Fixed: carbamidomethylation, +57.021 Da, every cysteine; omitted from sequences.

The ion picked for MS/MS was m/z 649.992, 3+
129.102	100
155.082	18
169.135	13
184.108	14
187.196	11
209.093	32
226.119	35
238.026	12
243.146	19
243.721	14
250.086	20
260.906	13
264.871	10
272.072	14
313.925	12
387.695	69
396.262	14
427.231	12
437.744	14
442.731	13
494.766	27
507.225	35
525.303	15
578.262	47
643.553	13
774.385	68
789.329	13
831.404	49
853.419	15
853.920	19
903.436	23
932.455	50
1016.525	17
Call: NKGEMKGSAITGPVAKECA [0.90]
Mods: only the fixed ones
Elemental formula: C80H138N24O28S2
Calculated monoisotopic mass: 1946.9554 Da
Intensity explained: 60%
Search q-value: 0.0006
Protein: Large ribosomal subunit protein uL14 (LOC113504069, A0A7E5WNQ1)
Position in protein: 108-126
Observed mass: 1946.954 Da
Peptide ends: one end was not made by the enzyme
Order not shown by the fragments: N1-K2, G3-A9, P13-V14, K16-E17, C18-A19
Peak labels: 155.08 -> internal GP; 226.12 -> b2-NH3; 243.15 -> b2; 250.09 -> y2; 387.70 -> y7^2; 396.26 -> internal PVAK; 507.23 -> y4; 525.30 -> internal PVAKE; 578.26 -> y5; 774.39 -> y7; 831.40 -> y8; 853.42 -> y17^2; 853.92 -> y17^2 iso1; 903.44 -> b9; 932.46 -> y9; 1016.53 -> b10

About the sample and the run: The origin of the sample is Trichoplusia ni. Experimental condition: strain: High Five cells; material: purified recombinant human UBR4/KCMF1/CALM1 complex with copurified insect proteins; extract: HisTrap affinity and size-exclusion purification. The proteins were cleaved with Asp-N. The measurements used Orbitrap Exploris 480 as the mass spectrometer and HCD for fragmentation.